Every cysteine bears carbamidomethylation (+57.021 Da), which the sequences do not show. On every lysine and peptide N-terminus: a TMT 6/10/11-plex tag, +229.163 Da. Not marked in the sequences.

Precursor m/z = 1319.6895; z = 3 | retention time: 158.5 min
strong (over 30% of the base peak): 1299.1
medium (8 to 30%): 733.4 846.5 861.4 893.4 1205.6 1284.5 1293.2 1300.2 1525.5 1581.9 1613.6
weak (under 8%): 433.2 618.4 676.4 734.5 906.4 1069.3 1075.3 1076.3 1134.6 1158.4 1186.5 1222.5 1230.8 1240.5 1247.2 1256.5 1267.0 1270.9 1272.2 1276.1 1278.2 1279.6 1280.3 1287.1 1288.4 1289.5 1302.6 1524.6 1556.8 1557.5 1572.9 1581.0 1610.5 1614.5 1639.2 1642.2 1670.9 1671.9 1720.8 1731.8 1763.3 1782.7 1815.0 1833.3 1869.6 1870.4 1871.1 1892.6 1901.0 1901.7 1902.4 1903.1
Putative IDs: {"TSTVDLPIESQLLW[Trp->Kynurenin]QLDREM[Oxidation]LGLYTENEGK": "doubtful, 25%", "TSTVDLP[Oxidation]IESQLLW[Trp->Kynurenin]QLDREMLGLYTENEGK": "doubtful, 5%"}
Too few site-determining ions to place the modification firmly.
What each peak is for the leading candidate: 433.2 (y2) | 618.4 (b4) | 676.4 (y4) | 733.4 (b5) | 734.5 (b5 iso1) | 846.5 (b6) | 893.4 (y13 2+) | 906.4 (y6)

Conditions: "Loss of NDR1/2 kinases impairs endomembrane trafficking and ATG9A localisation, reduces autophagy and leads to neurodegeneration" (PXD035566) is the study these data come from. The biological source of the sample is Mus musculus. Sample details: strain: C57BL/6J background; material: hippocampus; time: postnatal day 20; extract: total proteome (phospho-enrichment flow-through), high-pH reversed-phase fraction; tmt mix: 5 control and 5 Ndr1/2 double knockout hippocampi; fraction: high-pH fraction 4. Enzymatic digestion was performed using trypsin. Instrument: Orbitrap Eclipse, CID. Fragment m/z values are accurate only to about 0.5.